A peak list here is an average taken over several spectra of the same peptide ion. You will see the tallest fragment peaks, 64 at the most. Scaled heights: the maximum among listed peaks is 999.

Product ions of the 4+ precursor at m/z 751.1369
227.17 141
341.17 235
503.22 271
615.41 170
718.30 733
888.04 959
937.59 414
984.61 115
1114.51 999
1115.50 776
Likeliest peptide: VVGIDLGTTNSAVAAM(+15.99)EGGKPTVVTNAEGAR 60%
Annotated peaks: y5 = 503.22, y7 = 718.30, y11 = 1114.51, y18++ = 888.04, y19++ = 937.59, a4 = 341.17, y11 13C = 1115.50

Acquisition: The sample was sourced from Zea mays. Fragmentation method: HCD. Expect fragment mass errors of up to 0.5 m/z.